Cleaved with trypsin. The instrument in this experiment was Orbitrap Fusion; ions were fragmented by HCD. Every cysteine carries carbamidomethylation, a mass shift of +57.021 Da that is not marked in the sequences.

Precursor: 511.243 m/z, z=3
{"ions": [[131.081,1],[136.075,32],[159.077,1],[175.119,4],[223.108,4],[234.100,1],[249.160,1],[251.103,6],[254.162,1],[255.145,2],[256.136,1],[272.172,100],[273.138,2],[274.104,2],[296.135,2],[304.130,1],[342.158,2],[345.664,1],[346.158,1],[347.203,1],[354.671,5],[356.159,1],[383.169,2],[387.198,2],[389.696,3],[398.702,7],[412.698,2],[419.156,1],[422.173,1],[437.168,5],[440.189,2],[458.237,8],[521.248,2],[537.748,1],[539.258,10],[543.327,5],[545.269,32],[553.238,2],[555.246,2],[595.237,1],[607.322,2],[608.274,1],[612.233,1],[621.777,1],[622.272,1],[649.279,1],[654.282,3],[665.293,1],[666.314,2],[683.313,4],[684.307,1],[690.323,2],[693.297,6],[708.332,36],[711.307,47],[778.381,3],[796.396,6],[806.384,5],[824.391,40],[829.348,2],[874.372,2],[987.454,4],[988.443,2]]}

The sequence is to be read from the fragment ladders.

The precursor at m/z 511.243, charge 3+, has a neutral mass of 1530.707 Da.

y ladder (C-terminus first), start = water + proton (19.018):
y1 175.119: +156.101 = R
y2 272.172: +97.053 = P
y3 387.198: +115.026 = D
y4 458.237: +71.039 = A
y5 545.269: +87.032 = S
y6 708.332: +163.063 = Y
MH+ minus the last y ion: 823.38 = unidentified residues

We read the b series from the N-terminus, starting from a proton (1.007):
b2 159.077: +158.070 = a gap, perhaps A + S, or G + T
b3 296.135: +137.058 = H
b4 383.169: +87.034 = S
b5 440.189: +57.020 = G
b6 539.258: +99.069 = V
b7 654.282: +115.024 = a gap consistent with D
b8 711.307: +57.025 = G
b9 824.391: +113.084 = L/I
b10 987.454: +163.063 = Y

So far the sequence reads [158.070]HSGV[115.024]GLYSADPR, with masses in place of the unread parts. L is written for L/I.

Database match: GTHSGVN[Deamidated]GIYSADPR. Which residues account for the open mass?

The gap of 158.070 is GT, calculated 158.069.
The gap of 115.024 is N[Deamidated], calculated 115.027.
Peptide mass: 1530.706 Da (calculated).

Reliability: almost certain, 99%
Identified fragments: 131.081 (a2) | 136.075 (immonium Y) | 159.077 (b2) | 175.119 (y1) | 223.108 (int YS-CO) | 251.103 (int YS) | 254.162 (y2-H2O) | 255.145 (y2-NH3) | 272.172 (y2) | 273.138 (y5++) | 274.104 (int SAD) | 296.135 (b3) | 345.664 (y6-H2O++) | 346.158 (y6-NH3++) | 354.671 (y6++) | 356.159 (b8++) | 383.169 (b4) | 387.198 (y3) | 412.698 (b9++) | 437.168 (int YSAD) | 440.189 (b5) | 458.237 (y4) | 521.248 (b6-H2O) | 537.748 (b11++) | 539.258 (b6) | 545.269 (y5) | 621.777 (b13-H2O++) | 622.272 (b13-NH3++) | 654.282 (b7) | 683.313 (a8) | 690.323 (y6-H2O) | 693.297 (b8-H2O) | 708.332 (y6) | 711.307 (b8) | 796.396 (a9) | 806.384 (b9-H2O) | 824.391 (b9) | 987.454 (b10)